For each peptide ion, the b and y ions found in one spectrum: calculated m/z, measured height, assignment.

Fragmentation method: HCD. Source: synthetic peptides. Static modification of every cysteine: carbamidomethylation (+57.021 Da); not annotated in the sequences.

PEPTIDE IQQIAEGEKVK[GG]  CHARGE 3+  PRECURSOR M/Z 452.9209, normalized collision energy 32
242.150	99	b2
261.156	33	y1
309.184	15	y4 2+
337.695	2	y5 2+
360.224	29	y2
370.208	100	b3
437.735	2	y7 2+
483.293	43	b4
488.319	31	y3
554.330	12	b5
617.362	82	y4
674.383	81	y5
740.394	3	b7
803.426	36	y6
874.463	57	y7
987.547	8	y8
1096.600	2	b10

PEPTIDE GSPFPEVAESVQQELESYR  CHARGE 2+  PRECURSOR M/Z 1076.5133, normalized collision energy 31
175.119	13	y1
242.114	16	b3
338.182	6	y2
389.182	9	b4
425.214	25	y3
554.257	13	y4
667.341	20	y5
714.346	7	b7
796.384	16	y6
882.426	51	y15 2+
924.442	19	y7
1004.487	10	y17 2+
1052.501	48	y8
1151.569	21	y9
1238.601	61	y10
1367.644	60	y11
1438.681	100	y12
1537.749	36	y13
1666.792	12	y14
1763.845	90	y15
1910.913	6	y16

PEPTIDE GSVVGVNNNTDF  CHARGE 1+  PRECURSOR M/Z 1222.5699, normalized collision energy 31
166.086	12	y1
244.129	56	b3
281.113	20	y2
343.198	50	b4
400.219	100	b5
496.204	27	y4
499.287	38	b6
724.290	50	y6
727.373	17	b8
841.416	15	b9
880.380	20	y8
979.448	36	y9

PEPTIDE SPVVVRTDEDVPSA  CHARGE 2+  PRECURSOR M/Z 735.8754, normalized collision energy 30
177.087	5	y2
185.092	23	b2
274.140	100	y3
284.160	5	b3
373.208	2	y4
383.229	3	b4
549.775	10	b10 2+
599.309	1	b11 2+
638.398	1	b6
854.473	3	b8
983.516	2	b9
989.453	1	y9
1088.522	2	y10
1098.543	61	b10
1187.590	2	y11
1197.611	72	b11
1286.659	1	y12